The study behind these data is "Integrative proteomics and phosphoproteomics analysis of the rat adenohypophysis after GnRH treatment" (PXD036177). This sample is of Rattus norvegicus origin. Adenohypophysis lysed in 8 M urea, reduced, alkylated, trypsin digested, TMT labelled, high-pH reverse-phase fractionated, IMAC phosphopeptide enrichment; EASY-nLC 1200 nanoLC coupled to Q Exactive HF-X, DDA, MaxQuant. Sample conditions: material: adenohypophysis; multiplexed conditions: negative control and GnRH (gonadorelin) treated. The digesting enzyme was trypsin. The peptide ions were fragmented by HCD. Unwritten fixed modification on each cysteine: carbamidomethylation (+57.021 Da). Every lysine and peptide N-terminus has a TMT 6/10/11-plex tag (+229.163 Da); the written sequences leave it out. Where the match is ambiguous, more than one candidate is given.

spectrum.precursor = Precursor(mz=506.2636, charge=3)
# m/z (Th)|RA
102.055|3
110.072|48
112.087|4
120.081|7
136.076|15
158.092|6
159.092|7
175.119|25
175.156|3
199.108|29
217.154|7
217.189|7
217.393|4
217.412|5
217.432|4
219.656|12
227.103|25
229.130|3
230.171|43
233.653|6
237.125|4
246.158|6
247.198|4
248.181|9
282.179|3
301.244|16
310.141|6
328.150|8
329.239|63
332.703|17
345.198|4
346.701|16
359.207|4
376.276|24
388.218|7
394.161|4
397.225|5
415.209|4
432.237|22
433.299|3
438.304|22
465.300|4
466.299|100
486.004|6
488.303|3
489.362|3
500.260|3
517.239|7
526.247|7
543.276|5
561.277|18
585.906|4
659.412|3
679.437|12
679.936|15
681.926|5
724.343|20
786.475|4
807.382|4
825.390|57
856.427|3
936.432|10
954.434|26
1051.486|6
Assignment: VHPETYEWAR [very strong, 99%]
Mods: only the fixed ones | Elemental formula: C67[13C]4H102N17[15N]O19 | Precursor error: +1.1 ppm | Explained intensity: 77% | Cleavages seen: 9 of 9 | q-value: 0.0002 | Observed mass: 1515.769 Da | Residues the ladder does not order: none
Annotation:
m/z 175.119: y1
m/z 246.158: y2
m/z 432.237: y3
m/z 561.277: y4
m/z 724.343: y5
m/z 825.390: y6
m/z 954.434: y7
m/z 1051.486: y8
m/z 526.247: y8²⁺
m/z 329.239: b1
m/z 466.299: b2
m/z 233.653: b2²⁺
m/z 282.179: b3²⁺
m/z 346.701: b4²⁺
m/z 397.225: b5²⁺
m/z 543.276: b7²⁺
m/z 158.092: y1-NH3
m/z 229.130: y2-NH3
m/z 415.209: y3-NH3
m/z 807.382: y6-H2O
m/z 517.239: y8-H2O²⁺
m/z 388.218: b5-H2O²⁺
m/z 301.244: a1
m/z 438.304: a2
m/z 500.260: precursor-H2O³⁺
m/z 199.108: internal-PE-CO
m/z 227.103: internal-PE
m/z 310.141: internal-PET-H2O
m/z 328.150: internal-PET
m/z 394.161: internal-ETY
m/z 102.055: imm(E)
m/z 110.072: imm(H)
m/z 112.087: imm(R-NH3)
m/z 136.076: imm(Y)
m/z 159.092: imm(W)
m/z 230.171: cleaved tag